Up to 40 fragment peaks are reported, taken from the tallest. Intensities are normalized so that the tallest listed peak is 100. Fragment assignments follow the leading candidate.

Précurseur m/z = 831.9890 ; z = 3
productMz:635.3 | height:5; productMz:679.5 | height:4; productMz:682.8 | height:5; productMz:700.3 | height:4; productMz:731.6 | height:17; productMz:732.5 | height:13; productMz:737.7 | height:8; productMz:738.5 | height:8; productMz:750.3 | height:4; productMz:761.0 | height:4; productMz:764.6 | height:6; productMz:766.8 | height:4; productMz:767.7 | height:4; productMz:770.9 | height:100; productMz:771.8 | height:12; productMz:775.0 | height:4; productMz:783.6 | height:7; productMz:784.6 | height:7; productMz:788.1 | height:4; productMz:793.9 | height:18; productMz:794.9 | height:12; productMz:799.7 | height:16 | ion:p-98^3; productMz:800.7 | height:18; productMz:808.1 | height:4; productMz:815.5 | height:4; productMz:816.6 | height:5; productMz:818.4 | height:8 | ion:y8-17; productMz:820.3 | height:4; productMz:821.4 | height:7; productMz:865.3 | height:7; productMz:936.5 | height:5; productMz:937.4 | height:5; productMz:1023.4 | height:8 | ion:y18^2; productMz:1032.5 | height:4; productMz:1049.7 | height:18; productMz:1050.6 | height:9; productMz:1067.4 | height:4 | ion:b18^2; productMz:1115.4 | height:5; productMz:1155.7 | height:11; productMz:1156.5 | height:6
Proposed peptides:
1. RYEPYGM[Oxidation]YS[Phospho]DDDANSDASSVR | 10%
2. RYEPY[Phospho]GM[Oxidation]YSDDDANSDASSVR | 10%
3. RYEPYGM[Oxidation]Y[Phospho]SDDDANSDASSVR | 5%
4. RYEPYGM[Oxidation]YSDDDANS[Phospho]DASSVR | 5%
Precursor neutral mass: 2492.945 Da

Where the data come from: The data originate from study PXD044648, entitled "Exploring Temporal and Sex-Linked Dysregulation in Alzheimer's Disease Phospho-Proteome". The sample comes from Mus musculus. Experimental condition: material: hippocampus; time: 9 months of age; extract: TiO2-enriched phosphopeptides. Protease for the digest: trypsin. For these measurements the instrument was LTQ Orbitrap Elite and fragmentation was done by CID. Expect fragment mass errors of up to 0.5 m/z.